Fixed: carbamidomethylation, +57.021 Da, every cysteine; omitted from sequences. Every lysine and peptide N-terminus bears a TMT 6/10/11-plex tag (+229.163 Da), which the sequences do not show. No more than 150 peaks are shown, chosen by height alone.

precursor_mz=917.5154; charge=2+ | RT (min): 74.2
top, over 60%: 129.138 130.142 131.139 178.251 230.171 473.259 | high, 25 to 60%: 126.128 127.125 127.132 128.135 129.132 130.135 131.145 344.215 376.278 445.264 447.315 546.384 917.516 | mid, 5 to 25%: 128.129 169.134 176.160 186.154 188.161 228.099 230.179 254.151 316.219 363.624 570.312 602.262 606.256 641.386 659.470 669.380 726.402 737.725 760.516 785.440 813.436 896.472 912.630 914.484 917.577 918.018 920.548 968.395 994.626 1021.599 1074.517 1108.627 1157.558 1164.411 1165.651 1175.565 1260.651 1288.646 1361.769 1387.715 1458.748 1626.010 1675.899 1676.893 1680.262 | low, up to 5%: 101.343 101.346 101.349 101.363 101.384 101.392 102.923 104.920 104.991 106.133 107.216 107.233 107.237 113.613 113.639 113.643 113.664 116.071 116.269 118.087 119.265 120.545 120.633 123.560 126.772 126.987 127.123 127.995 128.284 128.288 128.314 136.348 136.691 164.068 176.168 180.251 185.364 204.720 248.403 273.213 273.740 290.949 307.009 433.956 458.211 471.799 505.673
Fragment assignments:
| m/z | ion |
|---|---|
| 126.128 | reporter |
| 127.123 | reporter |
| 127.125 | reporter |
| 127.132 | reporter |
| 128.129 | reporter |
| 128.135 | reporter |
| 129.132 | reporter |
| 129.138 | reporter |
| 130.135 | reporter |
| 130.142 | reporter |
| 131.139 | reporter |
| 131.145 | reporter |
| 230.171 | tag ion |
| 254.151 | internal PVG |
| 316.219 | a(1) |
| 344.215 | b(1) |
| 376.278 | y(1) |
| 445.264 | a(2) |
| 447.315 | y(2) |
| 473.259 | b(2) |
| 546.384 | y(3) |
| 570.312 | b(3) |
| 602.262 | internal PVGSTC |
| 641.386 | a(4) |
| 659.470 | y(4) |
| 669.380 | b(4) |
| 726.402 | b(5) |
| 760.516 | y(5) |
| 785.440 | a(6) |
| 813.436 | b(6) |
| 896.472 | b(7)-H2O |
| 914.484 | b(7) |
| 917.516 | precursor^2 |
| 918.018 | precursor^2 13C |
| 920.548 | y(6) |
| 1021.599 | y(7) |
| 1074.517 | b(8) |
| 1108.627 | y(8) |
| 1157.558 | b(9)-H2O |
| 1165.651 | y(9) |
| 1175.565 | b(9) |
| 1260.651 | a(10) |
| 1288.646 | b(10) |
| 1361.769 | y(11) |
| 1387.715 | b(11) |
| 1458.748 | b(12) |
Proposed peptides: {"NEPVGSTCTIVAK": "near certain"}
Molecular formula: C73[13C]8H138N18[15N]2O25S | Matched intensity: 80% | Backbone bonds with an ion: 12 of 12 | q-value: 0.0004 | From protein: inorganic diphosphatase (Dhaf_1515, B8FP42) | Protein positions: 348-360 | Residues whose order the peaks leave open: none

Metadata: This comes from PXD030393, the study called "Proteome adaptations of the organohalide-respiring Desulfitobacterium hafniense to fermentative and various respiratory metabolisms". organism=Desulfitobacterium hafniense DCB-2. The sample: strain: DCB-2; material: cells; extract: OFF-Gel peptide fraction; fraction: 06. enzyme=trypsin. Spectra from Orbitrap Fusion Lumos, fragmentation method HCD.